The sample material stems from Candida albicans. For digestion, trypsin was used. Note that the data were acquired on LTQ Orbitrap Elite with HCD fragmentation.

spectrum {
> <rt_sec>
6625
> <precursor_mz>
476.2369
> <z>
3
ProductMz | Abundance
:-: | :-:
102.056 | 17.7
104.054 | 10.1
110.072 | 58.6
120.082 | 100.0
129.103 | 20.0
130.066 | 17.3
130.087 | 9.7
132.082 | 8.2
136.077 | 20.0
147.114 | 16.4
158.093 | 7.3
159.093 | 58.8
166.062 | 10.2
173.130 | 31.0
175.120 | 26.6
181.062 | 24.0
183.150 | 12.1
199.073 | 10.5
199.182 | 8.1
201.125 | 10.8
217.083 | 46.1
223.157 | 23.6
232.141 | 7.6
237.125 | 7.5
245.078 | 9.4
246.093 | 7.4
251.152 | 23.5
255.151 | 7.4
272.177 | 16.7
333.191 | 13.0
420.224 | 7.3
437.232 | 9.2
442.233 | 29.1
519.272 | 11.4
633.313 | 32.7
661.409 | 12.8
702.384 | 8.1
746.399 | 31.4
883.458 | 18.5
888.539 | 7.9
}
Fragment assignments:
175.120  y1 +R
232.141  y2 +G
333.191  y3 +T
519.272  y4 +W
633.313  y5 +N
746.399  y6 +I
883.458  y7 +H
442.233  y7²⁺
245.078  b2 +DE
158.093  y1-NH3
217.083  a2
223.157  int. IH-CO
251.152  int. IH
437.232  int. WIH
102.056  E immonium
110.072  H immonium
159.093  W immonium
Leading candidate: DEWIHINWTGR
Match probability: 99%
Not ruled out: none close
Elemental formula: C65H91N19O18 | Protein's organism: Candida albicans